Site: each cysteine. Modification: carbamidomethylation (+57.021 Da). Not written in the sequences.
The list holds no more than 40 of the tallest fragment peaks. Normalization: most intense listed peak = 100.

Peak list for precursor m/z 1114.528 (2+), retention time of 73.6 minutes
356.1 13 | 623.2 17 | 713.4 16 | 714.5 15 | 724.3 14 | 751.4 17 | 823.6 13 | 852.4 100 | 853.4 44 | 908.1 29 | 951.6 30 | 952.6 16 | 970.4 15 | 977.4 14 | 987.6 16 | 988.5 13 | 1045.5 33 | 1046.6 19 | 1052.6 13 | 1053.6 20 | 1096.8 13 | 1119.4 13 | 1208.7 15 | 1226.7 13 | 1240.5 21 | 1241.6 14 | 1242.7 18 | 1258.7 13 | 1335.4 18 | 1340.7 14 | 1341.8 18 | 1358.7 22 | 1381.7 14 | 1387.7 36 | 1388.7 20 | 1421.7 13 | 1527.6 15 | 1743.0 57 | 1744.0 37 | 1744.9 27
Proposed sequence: VTVDAPEEFMGTVTQMM[+15.9949]GLR
Chance of being right: 55%
Next best: VTVDAPEEFMGTVTQM[+15.9949]MGLR (confidence 40%)
The site of the modification is ambiguous.
Source protein: Large ribosomal subunit assembly factor BipA (bipA, U1FAX6) | Residues: 417-436 | Neutral mass: 2227.041 Da
Ions assigned for the leading candidate:
356.1 13 [none] | 623.2 17 [y(5)] | 713.4 16 [none] | 714.5 15 [none] | 724.3 14 [none] | 751.4 17 [y(6)] | 823.6 13 [y(14)²⁺ or b(8)-H2O] | 852.4 100 [y(7)] | 853.4 44 [y(7) M+1] | 908.1 29 [none] | 951.6 30 [y(8)] | 952.6 16 [y(8) M+1] | 970.4 15 [b(9)-H2O] | 977.4 14 [none] | 987.6 16 [none] | 988.5 13 [none] | 1045.5 33 [none] | 1046.6 19 [none] | 1052.6 13 [y(9)] | 1053.6 20 [none] | 1096.8 13 [none] | 1119.4 13 [b(10)] | 1208.7 15 [none] | 1226.7 13 [none] | 1240.5 21 [y(11)] | 1241.6 14 [y(11) M+1] | 1242.7 18 [none] | 1258.7 13 [none] | 1335.4 18 [none] | 1340.7 14 [none] | 1341.8 18 [none] | 1358.7 22 [b(13)-H2O] | 1381.7 14 [none] | 1387.7 36 [y(12)] | 1388.7 20 [y(12) M+1] | 1421.7 13 [none] | 1527.6 15 [none] | 1743.0 57 [y(15)] | 1744.0 37 [y(15) M+1] | 1744.9 27 [none]

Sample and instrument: The sample originates from Cutibacterium granulosum DSM 20700. The peptides result from digestion with trypsin. The peptide ions were fragmented by CID; the mass spectrometer was Orbitrap Fusion Lumos. Fragments were measured at unit resolution, so match them within 0.5 m/z.